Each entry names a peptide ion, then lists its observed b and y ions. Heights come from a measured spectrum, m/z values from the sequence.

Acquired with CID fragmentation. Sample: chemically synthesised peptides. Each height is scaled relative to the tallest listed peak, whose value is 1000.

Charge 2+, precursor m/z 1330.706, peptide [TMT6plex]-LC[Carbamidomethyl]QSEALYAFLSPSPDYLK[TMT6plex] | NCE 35
376.2757/50 y1
489.3598/60 y2
503.2849/30 b2
631.3435/50 b3
652.4232/450 y3
718.3755/60 b4
767.4501/20 y4
847.4181/230 b5
864.5028/350 y5
918.4553/430 b6
951.5349/120 y6
1031.5393/580 b7
1048.5876/1000 y7
1135.6196/780 y8
1194.6027/570 b8
1248.7037/340 y9
1265.6398/580 b9
1395.7721/350 y10
1412.7081/490 b10
1466.8092/300 y11
1525.7922/540 b11
1612.8242/410 b12
1629.8726/250 y12
1742.9567/80 y13
1796.9091/60 b14
1813.9938/90 y14

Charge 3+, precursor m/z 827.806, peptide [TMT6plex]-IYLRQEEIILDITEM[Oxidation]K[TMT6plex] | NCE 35
343.2543/33 b1
376.2757/66 y1
377.2043/16 y4²⁺
516.8056/49 b6²⁺
523.3112/49 y2
581.3269/115 b7²⁺
619.4017/16 b3
637.8690/148 b8²⁺
652.3537/49 y3
694.4109/246 b9²⁺
750.9530/148 b10²⁺
753.4014/148 y4
775.5027/16 b4
808.4665/1000 b11²⁺
865.0085/213 b12²⁺
866.4855/148 y5
915.5323/131 b13²⁺
980.0536/180 b14²⁺
981.5124/98 y6
1053.5713/49 b15²⁺
1070.0820/16 y15²⁺
1094.5964/49 y7
1161.6465/49 b7
1274.7306/33 b8
1387.8147/33 b9
1500.8987/16 b10
1615.9257/16 b11

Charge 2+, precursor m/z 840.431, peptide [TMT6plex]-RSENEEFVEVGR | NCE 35
331.2088/570 y3
386.2713/194 b1
460.2514/86 y4
473.3033/108 b2
487.7407/140 b6²⁺
559.3198/65 y5
561.2749/43 b7²⁺
602.3459/333 b3
604.2831/11 y10²⁺
675.3304/1000 b9²⁺
706.3882/677 y6
716.3889/280 b4
753.3753/387 b11²⁺
835.4308/65 y7
845.4315/194 b5
964.4734/97 y8
974.4741/495 b6
1078.5164/495 y9
1121.5425/118 b7
1207.5590/97 y10
1220.6108/172 b8
1294.5909/538 y11
1349.6534/817 b9
1448.7219/86 b10
1505.7434/312 b11

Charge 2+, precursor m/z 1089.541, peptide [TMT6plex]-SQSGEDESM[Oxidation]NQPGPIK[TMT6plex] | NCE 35
376.2757/190 y1
445.2608/32 b2
489.3598/63 y2
532.2928/63 b3
586.4125/159 y3
589.3143/32 b4
643.4340/79 y4
718.3569/111 b5
740.4868/1000 y5
833.3839/540 b6
868.5453/32 y6
962.4265/190 b7
982.5883/175 y7
1049.4585/492 b8
1129.6237/32 y8
1196.4939/32 b9
1216.6558/79 y9
1310.5367/63 b10
1345.6984/190 y10
1438.5953/476 b11
1460.7252/48 y11
1592.6696/48 b13
1646.7893/32 y13
1733.8213/32 y14
1802.8064/127 b15

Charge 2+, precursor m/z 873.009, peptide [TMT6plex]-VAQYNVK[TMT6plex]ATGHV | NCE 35
312.1666/12 y3
329.2386/171 b1
400.2757/183 b2
413.2143/37 y4
484.2514/61 y5
527.8140/98 y8²⁺
528.3343/183 b3
609.3456/12 y9²⁺
631.3871/244 b7²⁺
666.9056/122 b8²⁺
673.3749/37 y10²⁺
691.3976/110 b4
708.8935/146 y11²⁺
717.4294/354 b9²⁺
745.9402/354 b10²⁺
805.4406/256 b5
814.4697/1000 b11²⁺
841.5093/451 y6
904.5090/110 b6
940.5778/85 y7
1054.6206/122 y8
1217.6840/159 y9
1261.7668/110 b7
1332.8040/73 b8
1345.7426/73 y10
1416.7797/219 y11
1433.8517/49 b9
1490.8732/61 b10

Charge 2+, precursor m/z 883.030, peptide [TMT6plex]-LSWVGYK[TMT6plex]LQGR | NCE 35
343.2543/259 b1
360.1990/56 y3
430.2863/236 b2
473.2831/135 y4
525.8165/67 y7²⁺
575.3507/45 y8²⁺
616.3656/427 b3
646.8920/124 b7²⁺
668.3904/112 y9²⁺
703.4340/67 b8²⁺
711.9064/169 y10²⁺
715.4340/517 b4
767.4633/292 b9²⁺
772.4555/191 b5
795.9741/259 b10²⁺
830.5410/214 y5
935.5188/79 b6
993.6043/135 y6
1050.6257/1000 y7
1149.6942/506 y8
1292.7767/112 b7
1335.7734/337 y9
1405.8608/135 b8
1422.8055/686 y10
1533.9193/112 b9
1590.9408/214 b10

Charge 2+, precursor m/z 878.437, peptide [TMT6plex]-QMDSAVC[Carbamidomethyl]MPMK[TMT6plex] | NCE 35
358.2288/110 b1
376.2757/190 y1
489.2693/60 b2
507.3162/20 y2
604.3690/1000 y3
691.3282/110 b4
735.4095/180 y4
762.3654/250 b5
861.4338/320 b6
895.4401/230 y5
994.5085/160 y6
1021.4644/140 b7
1065.5457/80 y7
1152.5776/760 y8
1249.5576/10 b9
1267.6046/90 y9
1380.5981/60 b10
1398.6451/110 y10

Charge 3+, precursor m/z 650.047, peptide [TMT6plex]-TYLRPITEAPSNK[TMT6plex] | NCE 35
331.2179/67 b1
337.7054/189 y4²⁺
373.2239/44 y5²⁺
376.2757/144 y1
382.2368/244 b4²⁺
430.7632/11 b5²⁺
488.2691/44 y7²⁺
490.3187/167 y2
494.2812/111 b2
537.8291/67 b7²⁺
577.3507/233 y3
602.3504/956 b8²⁺
607.3653/156 b3
637.8690/300 b9²⁺
674.4034/1000 y4
686.3953/89 b10²⁺
727.9301/67 y11²⁺
729.9113/78 b11²⁺
745.4406/556 y5
763.4664/78 b4
786.9328/78 b12²⁺
809.4617/178 y12²⁺
860.5192/289 b5
874.4832/133 y6
973.6032/22 b6
975.5308/89 y7
1074.6509/11 b7
1185.6677/144 y9
1203.6935/78 b8
1274.7306/111 b9

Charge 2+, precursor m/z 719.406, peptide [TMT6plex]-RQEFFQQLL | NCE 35
386.2713/20 b1
469.2583/20 b5²⁺
514.3299/10 b2
533.2876/140 b6²⁺
597.3169/1000 b7²⁺
643.3725/60 b3
653.8589/580 b8²⁺
790.4409/30 b4
937.5093/50 b5
1065.5679/80 b6
1193.6265/40 b7